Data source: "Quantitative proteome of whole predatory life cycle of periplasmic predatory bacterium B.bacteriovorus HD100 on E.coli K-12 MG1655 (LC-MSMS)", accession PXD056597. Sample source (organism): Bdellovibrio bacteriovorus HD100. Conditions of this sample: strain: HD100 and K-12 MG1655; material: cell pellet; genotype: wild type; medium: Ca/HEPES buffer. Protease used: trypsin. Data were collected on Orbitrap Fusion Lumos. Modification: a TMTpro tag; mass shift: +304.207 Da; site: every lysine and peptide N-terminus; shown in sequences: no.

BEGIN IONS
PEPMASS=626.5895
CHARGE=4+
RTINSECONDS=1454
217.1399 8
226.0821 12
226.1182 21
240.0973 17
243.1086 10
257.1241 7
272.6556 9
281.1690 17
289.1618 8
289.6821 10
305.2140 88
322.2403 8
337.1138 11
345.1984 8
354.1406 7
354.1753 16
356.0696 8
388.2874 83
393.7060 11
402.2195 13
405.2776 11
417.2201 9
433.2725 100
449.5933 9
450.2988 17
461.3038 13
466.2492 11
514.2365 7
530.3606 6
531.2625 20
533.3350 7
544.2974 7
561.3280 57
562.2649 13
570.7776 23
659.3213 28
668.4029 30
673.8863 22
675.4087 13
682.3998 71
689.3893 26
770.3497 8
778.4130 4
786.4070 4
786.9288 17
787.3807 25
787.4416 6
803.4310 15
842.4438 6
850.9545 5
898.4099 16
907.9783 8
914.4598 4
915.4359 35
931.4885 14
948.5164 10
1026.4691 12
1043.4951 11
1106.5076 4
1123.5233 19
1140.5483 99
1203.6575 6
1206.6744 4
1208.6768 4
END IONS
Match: QQQNQKPQQQQNQNR, probability 99%
Theoretical neutral mass: 2502.3297 Da; Source protein: 2Fe-2S ferredoxin-type domain-containing protein (Bd1190, Q6MNQ1); Protein's organism: Bdellovibrio bacteriovorus
Peak labels: 226.1182: internal-PQ, 243.1086: internal-QN, 257.1241: internal-QQ, 289.1618: y2, 305.2140: cleaved tag, 354.1753: internal-PQQ, 405.2776: a1, 417.2201: y3, 433.2725: b1, 514.2365: y4-NH3, 530.3606: internal-KP, 531.2625: y4, 533.3350: a2, 561.3280: b2, 562.2649: y9-NH3²⁺, 570.7776: y9²⁺, 659.3213: y5, 673.8863: b6-NH3²⁺, 675.4087: internal-NQK, 682.3998: b6²⁺, 689.3893: b3, 770.3497: y6-NH3, 778.4130: y10-NH3²⁺, 786.4070: b4-NH3, 786.9288: y10²⁺, 787.3807: y6, 803.4310: b4, 842.4438: y11-NH3²⁺, 850.9545: y11²⁺, 898.4099: y7-NH3, 907.9783: y12²⁺, 914.4598: b5-NH3, 915.4359: y7, 931.4885: b5, 1026.4691: y8-NH3, 1043.4951: y8, 1123.5233: y9-NH3, 1140.5483: y9